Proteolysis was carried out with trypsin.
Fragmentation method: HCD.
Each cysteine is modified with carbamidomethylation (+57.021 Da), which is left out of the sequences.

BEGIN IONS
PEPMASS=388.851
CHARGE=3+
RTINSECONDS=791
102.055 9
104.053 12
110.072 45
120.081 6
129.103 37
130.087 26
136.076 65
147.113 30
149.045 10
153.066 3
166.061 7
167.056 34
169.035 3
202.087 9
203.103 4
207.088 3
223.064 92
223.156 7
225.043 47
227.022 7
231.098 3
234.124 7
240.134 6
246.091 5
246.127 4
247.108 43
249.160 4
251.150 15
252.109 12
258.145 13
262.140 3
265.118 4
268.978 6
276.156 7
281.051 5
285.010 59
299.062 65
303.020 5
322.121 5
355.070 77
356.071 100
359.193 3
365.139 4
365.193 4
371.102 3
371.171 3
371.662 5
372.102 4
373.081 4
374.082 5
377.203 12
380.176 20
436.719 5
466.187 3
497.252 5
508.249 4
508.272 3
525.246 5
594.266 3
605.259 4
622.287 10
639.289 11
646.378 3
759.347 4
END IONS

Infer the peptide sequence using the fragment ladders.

A neutral mass of 1163.531 Da follows from the precursor at m/z 388.851 with charge 3+.

In the y series, reading runs from the C-terminus and begins at water plus a proton (19.018):
y1 147.113: +128.095 = K
y2 276.156: +129.043 = E
y3 377.203: +101.047 = T
y4 508.249: +131.046 = M
y5 622.287: +114.038 = N
y6 759.347: +137.060 = H
What is left from the last y ion to MH+: 405.19 = residues not identified by this step

The steps fix [gap 405.19]HNMTEK, where a mass stands for residues that they leave open.

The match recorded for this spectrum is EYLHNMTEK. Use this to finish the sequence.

405.19 Da is EYL, whose residues add up to 405.190.
The peptide's calculated mass is 1163.528 Da.

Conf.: confident
Ions assigned: 147.11 [y1] | 276.16 [y2] | 377.20 [y3] | 508.25 [y4] | 622.29 [y5] | 759.35 [y6] | 380.18 [y6++] | 436.72 [y7++] | 129.10 [y1-H2O] | 130.09 [y1-NH3] | 258.15 [y2-H2O] | 359.19 [y3-H2O] | 605.26 [y5-NH3] | 371.17 [y6-H2O++] | 371.66 [y6-NH3++] | 525.25 [b4-H2O] | 639.29 [b5-H2O] | 102.06 [a1] | 265.12 [a2] | 365.19 [int LHN] | 104.05 [imm M] | 110.07 [imm H] | 136.08 [imm Y]